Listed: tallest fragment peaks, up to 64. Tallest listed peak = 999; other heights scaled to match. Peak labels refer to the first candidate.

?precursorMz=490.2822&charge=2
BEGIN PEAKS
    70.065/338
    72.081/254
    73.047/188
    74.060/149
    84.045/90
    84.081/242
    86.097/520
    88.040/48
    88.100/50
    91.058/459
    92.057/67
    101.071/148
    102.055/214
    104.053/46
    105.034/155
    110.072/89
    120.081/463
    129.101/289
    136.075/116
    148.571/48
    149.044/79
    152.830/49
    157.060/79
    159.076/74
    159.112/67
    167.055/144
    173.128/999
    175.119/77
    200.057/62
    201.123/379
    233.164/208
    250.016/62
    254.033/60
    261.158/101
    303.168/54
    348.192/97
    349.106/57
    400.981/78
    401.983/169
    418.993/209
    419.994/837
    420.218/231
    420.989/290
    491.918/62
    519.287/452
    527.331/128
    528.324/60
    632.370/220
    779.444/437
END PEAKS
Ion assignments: 175.119 y1 +R; 420.218 y4 +STG; 519.287 y5 +V; 632.370 y6 +I; 779.444 y7 +F; 201.123 b2 +TV; 348.192 b3 +F; 74.060 a1; 173.128 a2; 159.076 internal-TG; 233.164 internal-FI-CO; 261.158 internal-FI; 72.081 Imm-V; 86.097 Imm-L/I; 120.081 Imm-F
Match: TVFIVSTGR 99%
Modified residues: none
Molecular formula: C44H74N12O13
Calculated monoisotopic mass: 978.5498 Da
Intensity explained: 48%
Cleavages seen: 5 of 8
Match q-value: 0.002
Source protein: von Willebrand factor A domain-containing protein 1 (VWA1, Q6PCB0)
Protein positions: 164-172
Protein's organism: Homo sapiens
Observed mass: 978.550 Da
Residues the ladder does not order: T1-V2, S6-G8

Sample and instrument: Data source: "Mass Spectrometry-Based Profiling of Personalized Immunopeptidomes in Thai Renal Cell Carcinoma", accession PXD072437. The sample derives from Homo sapiens. Tissue pulverised and lysed; HLA class I complexes immunopurified with W6/32 antibody on Protein G; peptides eluted in 10% acetic acid; offline RP-HPLC into 11 pooled fractions; nano LC-MS/MS on Q Exactive, label-free. Conditions of this sample: material: kidney tumour tissue; clinical group: renal cell carcinoma; extract: HLA class I immunopeptides (W6/32 immunoprecipitation); fraction: 2. Keep in mind that nobody digested this sample with a protease before measuring it. These spectra were measured on Q Exactive HF.